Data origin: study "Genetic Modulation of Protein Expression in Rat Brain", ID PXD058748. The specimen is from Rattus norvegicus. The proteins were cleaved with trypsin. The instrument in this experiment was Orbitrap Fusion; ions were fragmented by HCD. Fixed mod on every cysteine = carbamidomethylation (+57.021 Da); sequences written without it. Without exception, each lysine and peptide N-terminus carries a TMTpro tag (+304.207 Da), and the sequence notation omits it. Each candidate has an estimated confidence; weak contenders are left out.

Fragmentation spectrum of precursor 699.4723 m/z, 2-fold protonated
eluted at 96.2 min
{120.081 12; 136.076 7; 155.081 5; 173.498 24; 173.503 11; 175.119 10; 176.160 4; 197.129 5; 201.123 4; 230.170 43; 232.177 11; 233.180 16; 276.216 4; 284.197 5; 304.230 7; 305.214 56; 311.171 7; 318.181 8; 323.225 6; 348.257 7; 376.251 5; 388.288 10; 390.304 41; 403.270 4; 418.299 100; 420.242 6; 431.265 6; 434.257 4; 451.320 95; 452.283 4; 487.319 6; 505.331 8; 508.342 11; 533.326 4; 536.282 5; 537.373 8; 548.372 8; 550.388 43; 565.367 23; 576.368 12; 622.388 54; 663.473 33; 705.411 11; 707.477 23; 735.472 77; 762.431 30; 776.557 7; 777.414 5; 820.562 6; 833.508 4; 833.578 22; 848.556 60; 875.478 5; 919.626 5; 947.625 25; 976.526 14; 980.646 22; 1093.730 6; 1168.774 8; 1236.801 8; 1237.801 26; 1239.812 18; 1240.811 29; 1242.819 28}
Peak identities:
ion	m/z
imm F	120.08
internal GLL	284.20
whole tag	305.21
internal FGL	318.18
a1	390.30
b1	418.30
internal FGLL	431.27
y1	451.32
a2	537.37
y2	550.39
b2	565.37
b3	622.39
y3	663.47
a4	707.48
b4	735.47
y4	776.56
a5	820.56
y5	833.58
b5	848.56
a6	919.63
b6	947.63
y6	980.65
Proposed peptide: LFGLLVK - 0.99
Elemental formula: C56[13C]14H118N10[15N]4O14
Precursor error: -0.2 ppm
Explained intensity: 62%
Backbone bonds with an ion: 6 of 6
Precursor neutral mass: 1396.930 Da
Residues whose order the peaks leave open: none